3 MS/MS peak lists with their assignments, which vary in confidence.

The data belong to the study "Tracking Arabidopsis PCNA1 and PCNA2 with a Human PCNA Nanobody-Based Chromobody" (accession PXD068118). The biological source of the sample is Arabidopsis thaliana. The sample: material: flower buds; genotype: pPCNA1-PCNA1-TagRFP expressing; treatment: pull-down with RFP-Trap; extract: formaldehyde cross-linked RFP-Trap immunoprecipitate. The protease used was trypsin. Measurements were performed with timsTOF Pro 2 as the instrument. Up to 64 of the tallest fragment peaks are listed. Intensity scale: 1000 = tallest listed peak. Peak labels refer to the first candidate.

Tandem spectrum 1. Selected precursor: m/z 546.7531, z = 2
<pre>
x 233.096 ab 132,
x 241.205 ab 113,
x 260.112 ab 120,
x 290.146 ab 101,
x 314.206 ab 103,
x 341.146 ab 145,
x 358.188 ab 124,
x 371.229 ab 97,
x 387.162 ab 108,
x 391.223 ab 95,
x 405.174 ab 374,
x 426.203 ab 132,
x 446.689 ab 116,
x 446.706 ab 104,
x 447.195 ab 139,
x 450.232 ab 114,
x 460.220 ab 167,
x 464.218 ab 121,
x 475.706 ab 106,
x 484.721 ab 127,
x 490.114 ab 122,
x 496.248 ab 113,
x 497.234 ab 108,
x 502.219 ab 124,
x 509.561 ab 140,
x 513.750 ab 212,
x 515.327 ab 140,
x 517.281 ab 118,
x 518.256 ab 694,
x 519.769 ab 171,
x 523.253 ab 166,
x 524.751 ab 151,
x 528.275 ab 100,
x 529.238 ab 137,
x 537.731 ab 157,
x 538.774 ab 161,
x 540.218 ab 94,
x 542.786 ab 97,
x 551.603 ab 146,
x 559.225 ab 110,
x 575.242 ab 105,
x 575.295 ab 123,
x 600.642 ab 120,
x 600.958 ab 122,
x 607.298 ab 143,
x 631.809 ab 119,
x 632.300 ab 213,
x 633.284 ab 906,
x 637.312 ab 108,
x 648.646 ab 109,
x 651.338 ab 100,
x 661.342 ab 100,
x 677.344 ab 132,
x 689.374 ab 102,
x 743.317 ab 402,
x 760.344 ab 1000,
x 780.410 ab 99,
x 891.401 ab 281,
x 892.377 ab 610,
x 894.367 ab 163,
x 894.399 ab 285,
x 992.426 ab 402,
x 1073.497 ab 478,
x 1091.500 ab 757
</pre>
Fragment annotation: 290.146 is y2 +DR; 405.174 is y3 +N(+0.98); 518.256 is y4 +L; 633.284 is y5 +N(+0.98); 892.377 is y7 +MQ; 446.689 is y7++; 460.220 is b4; 575.242 is b5 +N(+0.98); 387.162 is y3-H2O; 743.317 is y6-H2O
Peptide: VTMQN(+0.98)LN(+0.98)DR, 0.45; or VTMQNLN(+0.98)DR selected as M+1, 0.15; or VTMQ(+0.98)NLN(+0.98)DR, 0.05
Precursor neutral mass: 1091.492 Da

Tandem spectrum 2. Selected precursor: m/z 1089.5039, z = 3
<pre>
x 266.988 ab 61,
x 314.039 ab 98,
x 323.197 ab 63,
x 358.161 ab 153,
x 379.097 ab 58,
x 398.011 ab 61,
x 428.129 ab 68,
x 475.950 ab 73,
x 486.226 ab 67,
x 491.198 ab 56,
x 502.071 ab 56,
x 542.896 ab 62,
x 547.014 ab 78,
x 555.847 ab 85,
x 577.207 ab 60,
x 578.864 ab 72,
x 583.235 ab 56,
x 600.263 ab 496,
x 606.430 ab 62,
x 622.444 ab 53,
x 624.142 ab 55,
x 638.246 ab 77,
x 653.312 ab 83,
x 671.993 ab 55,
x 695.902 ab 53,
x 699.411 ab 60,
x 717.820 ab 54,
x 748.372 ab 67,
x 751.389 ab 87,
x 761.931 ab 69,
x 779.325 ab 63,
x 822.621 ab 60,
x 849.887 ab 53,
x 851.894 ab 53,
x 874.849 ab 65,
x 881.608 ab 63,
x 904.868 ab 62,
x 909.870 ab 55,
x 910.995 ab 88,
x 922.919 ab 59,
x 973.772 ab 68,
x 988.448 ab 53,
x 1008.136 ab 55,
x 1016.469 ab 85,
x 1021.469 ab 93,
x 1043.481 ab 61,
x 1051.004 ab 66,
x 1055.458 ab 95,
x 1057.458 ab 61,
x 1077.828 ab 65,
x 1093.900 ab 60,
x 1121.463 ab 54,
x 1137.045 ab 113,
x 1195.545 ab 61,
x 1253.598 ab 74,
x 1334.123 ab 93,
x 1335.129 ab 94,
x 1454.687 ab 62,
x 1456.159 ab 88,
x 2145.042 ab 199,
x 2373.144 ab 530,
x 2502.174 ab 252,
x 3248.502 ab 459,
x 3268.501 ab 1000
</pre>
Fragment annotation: 748.372 is y7; 1021.469 is y10 +SGQ(+0.98); 1195.545 is y12 +SS; 1016.469 is y19++; 2145.042 is y20 +I; 1137.045 is y21++ +Q; 1454.687 is y26++; 358.161 is b3 +DIE; 600.263 is b5 +NQ; 1121.463 is b9; 583.235 is b5-NH3
Peptide: DIENQYETQITQIEHEVSSSGQ(+0.98)EVQSSAK selected as M+1, 0.90
Calculated monoisotopic mass: 3264.4906 Da
Precursor neutral mass: 3265.490 Da (M+1 peak)

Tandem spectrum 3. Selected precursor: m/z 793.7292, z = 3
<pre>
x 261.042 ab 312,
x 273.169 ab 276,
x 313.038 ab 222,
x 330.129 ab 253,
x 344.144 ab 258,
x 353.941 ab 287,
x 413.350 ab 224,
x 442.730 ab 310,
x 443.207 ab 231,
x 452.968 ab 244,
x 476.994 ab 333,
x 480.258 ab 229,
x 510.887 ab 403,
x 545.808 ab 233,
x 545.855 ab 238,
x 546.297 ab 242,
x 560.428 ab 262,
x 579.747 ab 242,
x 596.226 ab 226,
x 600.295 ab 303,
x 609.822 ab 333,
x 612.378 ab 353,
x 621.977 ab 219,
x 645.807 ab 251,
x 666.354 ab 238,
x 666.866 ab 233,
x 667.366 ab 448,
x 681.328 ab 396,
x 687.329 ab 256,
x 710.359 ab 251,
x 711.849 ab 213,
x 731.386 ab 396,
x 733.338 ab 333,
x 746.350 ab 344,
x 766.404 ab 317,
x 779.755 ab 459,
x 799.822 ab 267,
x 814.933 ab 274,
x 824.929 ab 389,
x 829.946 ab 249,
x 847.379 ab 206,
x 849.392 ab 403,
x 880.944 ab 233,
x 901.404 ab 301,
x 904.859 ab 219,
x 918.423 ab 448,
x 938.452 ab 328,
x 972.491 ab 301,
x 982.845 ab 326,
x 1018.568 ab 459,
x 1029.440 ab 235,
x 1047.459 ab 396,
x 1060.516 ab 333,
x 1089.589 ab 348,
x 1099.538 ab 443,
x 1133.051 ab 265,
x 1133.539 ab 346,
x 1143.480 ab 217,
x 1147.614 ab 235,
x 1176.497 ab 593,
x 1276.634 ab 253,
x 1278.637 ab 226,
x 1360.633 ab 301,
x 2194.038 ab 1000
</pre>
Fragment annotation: 733.338 is y6; 847.379 is y7 +N; 918.423 is y8 +A; 1047.459 is y9 +E; 1176.497 is y10 +E; 1360.633 is y12 +AL; 972.491 is y17++; 2194.038 is y19 +SY; 1133.051 is y20++ +A; 1018.568 is b9; 1089.589 is b10 +A; 666.354 is b12++ +LE; 766.404 is b14++ +EA; 901.404 is y8-NH3; 1029.440 is y9-H2O; 579.747 is y10-H2O++; 330.129 is EEA internal
Peptide: LASYLDKVQALEEANNDLEN(+0.98)K selected as M+1, 0.90
Calculated monoisotopic mass: 2377.1649 Da
Precursor neutral mass: 2378.166 Da (M+1 peak)